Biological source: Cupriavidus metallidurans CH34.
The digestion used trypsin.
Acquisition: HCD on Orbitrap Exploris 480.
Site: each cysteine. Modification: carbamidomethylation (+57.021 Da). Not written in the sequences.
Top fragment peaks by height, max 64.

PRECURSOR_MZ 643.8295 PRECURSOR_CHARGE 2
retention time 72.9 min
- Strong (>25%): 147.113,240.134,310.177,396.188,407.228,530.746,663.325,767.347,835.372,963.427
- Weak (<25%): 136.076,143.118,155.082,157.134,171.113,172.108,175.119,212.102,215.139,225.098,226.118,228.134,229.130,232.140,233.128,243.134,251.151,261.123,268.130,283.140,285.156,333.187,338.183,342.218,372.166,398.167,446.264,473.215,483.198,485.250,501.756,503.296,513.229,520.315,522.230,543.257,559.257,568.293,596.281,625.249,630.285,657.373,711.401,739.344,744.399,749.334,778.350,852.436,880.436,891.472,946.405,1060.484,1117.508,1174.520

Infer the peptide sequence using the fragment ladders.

Precursor at m/z 643.8295 and 2+, hence neutral mass 1285.644 Da.

y ions, from the C-terminus, starting at water plus a proton (19.018):
y1 147.113: +128.095 = K
y2 310.177: +163.064 = Y
y3 407.228: +97.051 = P
y4 520.315: +113.087 = L/I
y5 657.373: +137.058 = H
y6 744.399: +87.026 = S
y7 891.472: +147.073 = F
From the last y ion to the whole peptide (MH+): 395.18 = an unassigned stretch

Reading the b ions from the N-terminus, with a proton (1.007) as the start:
b 268.130: +267.123 = an unassigned stretch
b 396.188: +128.058 = Q
b 543.257: +147.069 = F
b 630.285: +87.028 = S
b 767.347: +137.062 = H
b 880.436: +113.089 = L/I
Step from the final b ion to the whole peptide (MH+ - H2O): 388.21 = an unassigned stretch

That gives (267.123 Da)QFSHLPYK; these steps do not settle the rest. Leu and Ile weigh the same, so both are written L.

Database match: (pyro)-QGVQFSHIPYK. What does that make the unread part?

267.123: (pyro)-QGV, 267.122 by calculation
Its calculated mass is 1285.646 Da, and the precursor gives 1285.644.

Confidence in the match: firm, 99%
Identified fragments: 136.076 -> immonium Y, 147.113 -> y1, 240.134 -> a3, 268.130 -> b3, 285.156 -> GVQ internal, 310.177 -> y2, 338.183 -> SHI internal, 372.166 -> FSH internal, 396.188 -> b4, 407.228 -> y3, 485.250 -> FSHI internal, 501.756 -> y8-NH3++, 520.315 -> y4, 543.257 -> b5, 630.285 -> b6, 657.373 -> y5, 744.399 -> y6, 749.334 -> b7-H2O, 767.347 -> b7, 852.436 -> a8, 880.436 -> b8, 891.472 -> y7